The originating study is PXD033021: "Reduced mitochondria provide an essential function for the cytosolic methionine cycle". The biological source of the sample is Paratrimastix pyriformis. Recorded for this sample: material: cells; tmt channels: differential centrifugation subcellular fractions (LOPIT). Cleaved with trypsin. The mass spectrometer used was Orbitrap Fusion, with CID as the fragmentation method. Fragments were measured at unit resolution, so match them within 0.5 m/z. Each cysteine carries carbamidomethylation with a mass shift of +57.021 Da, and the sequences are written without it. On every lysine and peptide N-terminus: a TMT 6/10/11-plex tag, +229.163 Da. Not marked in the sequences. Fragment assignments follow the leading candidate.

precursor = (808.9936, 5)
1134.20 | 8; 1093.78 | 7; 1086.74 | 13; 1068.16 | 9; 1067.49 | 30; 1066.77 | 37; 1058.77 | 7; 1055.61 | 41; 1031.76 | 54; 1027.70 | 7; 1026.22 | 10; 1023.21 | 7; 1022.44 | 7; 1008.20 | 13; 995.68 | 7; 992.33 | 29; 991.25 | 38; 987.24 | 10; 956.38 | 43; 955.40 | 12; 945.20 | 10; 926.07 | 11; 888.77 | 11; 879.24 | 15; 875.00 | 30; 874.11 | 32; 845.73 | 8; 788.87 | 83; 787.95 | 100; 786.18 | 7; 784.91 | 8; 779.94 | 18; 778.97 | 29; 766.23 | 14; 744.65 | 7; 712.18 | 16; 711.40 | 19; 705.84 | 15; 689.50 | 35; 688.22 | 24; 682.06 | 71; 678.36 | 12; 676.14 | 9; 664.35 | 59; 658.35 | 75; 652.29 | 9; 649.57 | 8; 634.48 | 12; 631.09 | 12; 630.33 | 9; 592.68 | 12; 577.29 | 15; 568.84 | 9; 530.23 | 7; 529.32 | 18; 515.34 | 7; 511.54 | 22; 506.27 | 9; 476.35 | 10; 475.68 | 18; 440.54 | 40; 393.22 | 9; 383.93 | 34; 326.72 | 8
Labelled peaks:
- b4++, 326.72
- b5++, 383.93
- b6++, 440.54
- b7++, 475.68
- b8++, 511.54
- b3, 515.34
- y4, 529.32
- y4 iso1, 530.23
- b10++ or b4-H2O, 634.48
- b4, 652.29
- b17+++, 664.35
- b21+++, 784.91
- y6, 786.18
- b13++ or y13++, 787.95
- y15++, 874.11
- b16++, 945.20
- y17++, 991.25
- b19++, 1066.77
- y20++, 1134.20
Candidates, best first:
- VGEHNLAAMDGLHEANTAAYGDPTPHEVQWAPWAR	secure, 99%
Formula: C176[13C]4H263N50[15N]O54S
Explained intensity: 34%
Bonds covered: 15 of 34
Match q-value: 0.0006